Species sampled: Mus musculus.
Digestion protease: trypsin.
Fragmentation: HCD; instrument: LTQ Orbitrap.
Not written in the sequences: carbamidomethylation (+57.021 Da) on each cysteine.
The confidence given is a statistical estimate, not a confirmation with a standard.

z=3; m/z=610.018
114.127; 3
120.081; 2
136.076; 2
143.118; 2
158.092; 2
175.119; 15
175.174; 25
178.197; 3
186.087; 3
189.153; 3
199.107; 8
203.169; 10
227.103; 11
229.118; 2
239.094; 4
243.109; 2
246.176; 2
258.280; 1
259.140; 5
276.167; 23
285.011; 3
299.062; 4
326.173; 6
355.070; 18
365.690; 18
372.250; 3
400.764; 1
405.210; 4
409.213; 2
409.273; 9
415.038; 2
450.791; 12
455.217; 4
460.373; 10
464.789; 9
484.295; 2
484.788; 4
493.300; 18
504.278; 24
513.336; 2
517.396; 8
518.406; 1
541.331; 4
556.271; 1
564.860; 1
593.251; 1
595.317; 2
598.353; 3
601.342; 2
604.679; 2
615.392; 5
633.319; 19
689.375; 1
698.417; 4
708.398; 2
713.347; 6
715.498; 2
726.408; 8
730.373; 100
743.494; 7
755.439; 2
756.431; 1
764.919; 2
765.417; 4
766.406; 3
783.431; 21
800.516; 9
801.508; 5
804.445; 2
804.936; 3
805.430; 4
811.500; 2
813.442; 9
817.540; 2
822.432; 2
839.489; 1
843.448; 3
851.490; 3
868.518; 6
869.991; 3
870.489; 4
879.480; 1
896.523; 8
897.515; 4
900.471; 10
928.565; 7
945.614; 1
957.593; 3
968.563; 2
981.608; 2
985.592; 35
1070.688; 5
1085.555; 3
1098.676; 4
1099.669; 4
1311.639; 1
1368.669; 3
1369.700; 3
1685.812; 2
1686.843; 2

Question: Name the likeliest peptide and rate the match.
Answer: [Dimethyl:2H(4)]-GLPK[Dimethyl:2H(4)]GPEGQGLPEVETR
Certainty: 0.90

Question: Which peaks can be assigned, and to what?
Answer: 175.119 -> y1+ | 276.167 -> y2+ | 405.210 -> y3+ | 504.278 -> y4+ | 633.319 -> y5+ | 730.373 -> y6+ | 365.690 -> y6++ | 843.448 -> y7+ | 900.471 -> y8+ | 1085.555 -> y10+ | 1368.669 -> y13+ | 764.919 -> y14++ | 813.442 -> y15++ | 869.991 -> y16++ | 203.169 -> b2+ | 460.373 -> b4+ | 517.396 -> b5+ | 743.494 -> b7+ | 372.250 -> b7++ | 800.516 -> b8+ | 400.764 -> b8++ | 928.565 -> b9+ | 464.789 -> b9++ | 985.592 -> b10+ | 493.300 -> b10++ | 1098.676 -> b11+ | 158.092 -> y1-NH3+ | 259.140 -> y2-NH3+ | 713.347 -> y6-NH3+ | 804.445 -> y15-H2O++ | 804.936 -> y15-NH3++ | 968.563 -> b10-NH3+ | 484.295 -> b10-H2O++ | 484.788 -> b10-NH3++ | 541.331 -> b11-NH3++ | 175.174 -> a2+ | 715.498 -> a7+ | 957.593 -> a10+ | 1070.688 -> a11+ | 186.087 -> internal-GQ | 199.107 -> internal-PE-CO | 227.103 -> internal-PE | 229.118 -> internal-EV | 243.109 -> internal-GQG | 326.173 -> internal-PEV | 455.217 -> internal-PEVE | 598.353 -> internal-PK[Dimethyl:2H(4)]GPEG | 870.489 -> y16++ isotope

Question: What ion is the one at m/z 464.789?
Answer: You are looking at b9++ at m/z 464.789, which corresponds to the first 9 residues (GLPKGPEGQ), charge 2+.

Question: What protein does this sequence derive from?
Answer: Coiled-coil domain-containing protein 93 (Ccdc93, Q7TQK5), residues 2 to 18.